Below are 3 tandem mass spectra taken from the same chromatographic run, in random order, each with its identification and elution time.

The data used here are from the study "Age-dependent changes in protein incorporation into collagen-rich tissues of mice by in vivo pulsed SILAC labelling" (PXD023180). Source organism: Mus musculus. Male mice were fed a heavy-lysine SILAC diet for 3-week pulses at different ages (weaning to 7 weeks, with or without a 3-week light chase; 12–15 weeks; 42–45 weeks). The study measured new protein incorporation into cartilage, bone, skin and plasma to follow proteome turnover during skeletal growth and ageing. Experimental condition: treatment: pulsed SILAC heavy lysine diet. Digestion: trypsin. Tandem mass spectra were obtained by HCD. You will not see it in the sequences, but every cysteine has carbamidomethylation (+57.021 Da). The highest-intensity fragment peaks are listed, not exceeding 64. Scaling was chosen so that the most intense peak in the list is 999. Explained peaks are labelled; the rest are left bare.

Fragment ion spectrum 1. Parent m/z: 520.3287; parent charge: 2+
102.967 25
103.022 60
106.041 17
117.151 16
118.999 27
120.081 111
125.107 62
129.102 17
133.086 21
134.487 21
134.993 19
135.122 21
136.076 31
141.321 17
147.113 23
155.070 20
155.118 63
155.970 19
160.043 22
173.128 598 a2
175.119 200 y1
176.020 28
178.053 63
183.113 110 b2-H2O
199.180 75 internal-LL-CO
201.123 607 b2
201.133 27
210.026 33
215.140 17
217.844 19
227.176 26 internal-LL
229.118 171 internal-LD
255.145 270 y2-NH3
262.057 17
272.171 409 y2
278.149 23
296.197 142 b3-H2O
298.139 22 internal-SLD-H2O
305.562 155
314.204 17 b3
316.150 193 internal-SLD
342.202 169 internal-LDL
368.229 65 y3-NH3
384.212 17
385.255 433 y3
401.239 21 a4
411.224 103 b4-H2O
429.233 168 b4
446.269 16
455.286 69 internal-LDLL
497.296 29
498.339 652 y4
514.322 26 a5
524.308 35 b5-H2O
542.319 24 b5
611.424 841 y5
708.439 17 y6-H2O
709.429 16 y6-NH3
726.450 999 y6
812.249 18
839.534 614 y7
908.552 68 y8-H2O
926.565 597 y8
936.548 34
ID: LSLDLLLPR
Probability correct: 0.99
Eluted at 61.2 min

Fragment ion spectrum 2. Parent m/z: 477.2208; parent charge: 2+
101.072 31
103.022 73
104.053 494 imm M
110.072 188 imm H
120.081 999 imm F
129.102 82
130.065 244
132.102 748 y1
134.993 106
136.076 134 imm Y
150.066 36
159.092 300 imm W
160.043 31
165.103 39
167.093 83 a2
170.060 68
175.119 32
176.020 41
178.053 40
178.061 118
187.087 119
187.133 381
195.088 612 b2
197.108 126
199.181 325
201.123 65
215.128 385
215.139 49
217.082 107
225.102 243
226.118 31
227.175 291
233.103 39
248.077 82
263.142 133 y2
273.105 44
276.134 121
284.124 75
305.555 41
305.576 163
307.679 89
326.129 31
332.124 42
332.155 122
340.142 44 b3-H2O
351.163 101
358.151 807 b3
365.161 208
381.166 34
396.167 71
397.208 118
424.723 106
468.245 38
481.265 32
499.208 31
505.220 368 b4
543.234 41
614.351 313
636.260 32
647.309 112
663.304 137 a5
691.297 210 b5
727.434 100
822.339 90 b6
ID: GHYFWML
Probability correct: 0.95
Eluted at 59.0 min

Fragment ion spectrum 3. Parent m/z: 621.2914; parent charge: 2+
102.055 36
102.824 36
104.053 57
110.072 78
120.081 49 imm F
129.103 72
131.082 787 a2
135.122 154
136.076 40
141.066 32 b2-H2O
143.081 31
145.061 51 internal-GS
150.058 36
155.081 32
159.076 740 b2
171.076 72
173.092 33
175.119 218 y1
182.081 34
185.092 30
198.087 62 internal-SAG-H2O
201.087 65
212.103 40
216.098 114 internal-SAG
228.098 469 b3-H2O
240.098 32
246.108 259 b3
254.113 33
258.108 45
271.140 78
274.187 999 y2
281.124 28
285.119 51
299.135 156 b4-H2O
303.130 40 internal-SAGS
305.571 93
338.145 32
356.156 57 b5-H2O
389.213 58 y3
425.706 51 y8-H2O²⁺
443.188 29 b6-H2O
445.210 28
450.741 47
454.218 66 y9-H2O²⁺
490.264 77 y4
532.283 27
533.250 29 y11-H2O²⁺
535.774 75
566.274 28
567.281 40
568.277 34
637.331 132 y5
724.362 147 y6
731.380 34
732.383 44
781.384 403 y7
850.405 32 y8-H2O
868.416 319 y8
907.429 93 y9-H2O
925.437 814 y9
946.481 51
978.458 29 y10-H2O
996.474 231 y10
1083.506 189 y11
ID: SASAGSGSFTDVR
Probability correct: 0.99
Eluted at 29.5 min